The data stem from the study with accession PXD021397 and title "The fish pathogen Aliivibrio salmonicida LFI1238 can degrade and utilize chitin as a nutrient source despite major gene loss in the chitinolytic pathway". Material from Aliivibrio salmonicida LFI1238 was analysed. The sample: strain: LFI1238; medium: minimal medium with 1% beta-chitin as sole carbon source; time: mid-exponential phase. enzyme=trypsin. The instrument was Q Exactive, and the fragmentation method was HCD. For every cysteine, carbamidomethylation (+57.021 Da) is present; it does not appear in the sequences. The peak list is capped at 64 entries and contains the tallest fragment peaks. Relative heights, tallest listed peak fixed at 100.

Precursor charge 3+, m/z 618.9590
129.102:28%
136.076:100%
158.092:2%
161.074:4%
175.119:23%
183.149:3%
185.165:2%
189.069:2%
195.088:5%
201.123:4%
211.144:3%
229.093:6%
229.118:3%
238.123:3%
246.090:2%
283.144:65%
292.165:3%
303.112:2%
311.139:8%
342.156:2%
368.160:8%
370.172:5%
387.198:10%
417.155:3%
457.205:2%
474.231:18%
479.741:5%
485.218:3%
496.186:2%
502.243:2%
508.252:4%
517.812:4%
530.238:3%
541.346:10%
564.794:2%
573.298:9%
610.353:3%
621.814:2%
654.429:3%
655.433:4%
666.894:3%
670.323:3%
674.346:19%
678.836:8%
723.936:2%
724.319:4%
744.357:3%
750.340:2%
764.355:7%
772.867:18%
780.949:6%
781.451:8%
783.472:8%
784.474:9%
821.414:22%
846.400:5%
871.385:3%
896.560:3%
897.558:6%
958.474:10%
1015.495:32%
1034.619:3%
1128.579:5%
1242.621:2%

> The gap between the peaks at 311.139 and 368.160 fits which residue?
A gap of 57.021 fits glycine (G), residue mass 57.021.

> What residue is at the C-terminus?
Arginine (R)

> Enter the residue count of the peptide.
The peptide is 16 residues long.

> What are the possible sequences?
YFGMNNLGHFTVSPDR, probability 99%

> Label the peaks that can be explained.
136.076 imm(Y) | 158.092 y(1)-17 | 161.074 internal GM-28 | 175.119 y(1) | 189.069 internal GM | 195.088 internal GH | 201.123 internal TV | 229.093 internal NN | 246.090 internal MN | 283.144 a(2) | 303.112 internal GMN | 311.139 b(2) | 342.156 internal GHF | 368.160 b(3) | 370.172 y(3)-17 | 387.198 y(3) | 417.155 internal GMNN | 457.205 y(4)-17 | 474.231 y(4) | 479.741 y(8)^2 | 508.252 y(9)^2 | 564.794 y(10)^2 | 573.298 y(5) | 621.814 y(11)^2 | 670.323 y(12)-17^2 | 674.346 y(6) | 678.836 y(12)^2 | 744.357 y(13)^2 | 764.355 y(14)-17^2 | 772.867 y(14)^2 | 821.414 y(7) | 846.400 y(15)^2 | 958.474 y(8) | 1015.495 y(9) | 1128.579 y(10) | 1242.621 y(11)
Probable second peptide in the scan: YKDLIGQHIELPIVGR (3+), giving 292.165 b(2) | 541.346 y(5) | 654.429 y(6) | 783.472 y(7) | 896.560 y(8)